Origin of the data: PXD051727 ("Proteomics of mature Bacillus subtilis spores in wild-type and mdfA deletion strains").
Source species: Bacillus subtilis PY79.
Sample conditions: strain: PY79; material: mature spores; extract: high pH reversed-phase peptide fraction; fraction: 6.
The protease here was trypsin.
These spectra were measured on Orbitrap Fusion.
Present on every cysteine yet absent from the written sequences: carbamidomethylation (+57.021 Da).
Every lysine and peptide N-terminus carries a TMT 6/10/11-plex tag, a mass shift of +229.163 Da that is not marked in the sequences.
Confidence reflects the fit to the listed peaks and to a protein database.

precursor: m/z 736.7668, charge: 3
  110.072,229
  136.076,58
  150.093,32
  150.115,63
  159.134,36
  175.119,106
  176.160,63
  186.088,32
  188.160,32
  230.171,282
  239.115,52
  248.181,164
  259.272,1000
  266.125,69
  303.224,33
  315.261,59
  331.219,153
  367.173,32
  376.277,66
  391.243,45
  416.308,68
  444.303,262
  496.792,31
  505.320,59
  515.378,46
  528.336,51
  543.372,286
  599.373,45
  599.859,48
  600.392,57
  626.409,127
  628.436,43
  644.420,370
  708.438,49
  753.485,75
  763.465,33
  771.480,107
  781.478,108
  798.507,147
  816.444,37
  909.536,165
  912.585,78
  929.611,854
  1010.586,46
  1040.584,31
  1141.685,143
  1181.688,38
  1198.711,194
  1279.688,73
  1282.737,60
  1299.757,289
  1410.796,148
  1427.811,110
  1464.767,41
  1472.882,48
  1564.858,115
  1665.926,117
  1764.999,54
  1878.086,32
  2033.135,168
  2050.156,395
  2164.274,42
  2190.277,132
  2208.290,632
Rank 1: TLVTHQTGPDGQVIKR 99%
Modifications: only the fixed ones
Formula: C91[13C]8H168N26[15N]2O28
Calculated mass: 2207.2792 Da
Precursor mass error: -0.3 ppm
Bond coverage: 11 of 15
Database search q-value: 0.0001
Protein's organism: Bacillus subtilis
Observed mass: 2207.279 Da
Stretches of unproven order: P9-D10, G11-Q12, V13-K15
Interpreted peaks: {"110.072": "H immonium", "175.119": "y1", "186.088": "int(GQ)", "230.171": "intact tag", "239.115": "int(TH)", "266.125": "int(HQ)", "303.224": "a1", "331.219": "b1", "367.173": "int(THQ)", "391.243": "b5²⁺", "416.308": "a2", "444.303": "b2", "496.792": "b7-H2O²⁺", "515.378": "a3", "543.372": "b3", "599.859": "y9²⁺", "626.409": "b4-H2O", "628.436": "y3-NH3", "644.420": "b4", "753.485": "a5", "763.465": "b5-H2O", "781.478": "b5", "909.536": "b6", "912.585": "y6-NH3", "929.611": "y6", "1010.586": "b7", "1141.685": "y8", "1181.688": "y9-NH3", "1198.711": "y9", "1279.688": "b10", "1282.737": "y10-NH3", "1299.757": "y10", "1410.796": "y11-NH3", "1427.811": "y11", "1464.767": "b12", "1665.926": "y13", "1764.999": "y14", "1878.086": "y15", "2208.290": "precursor"}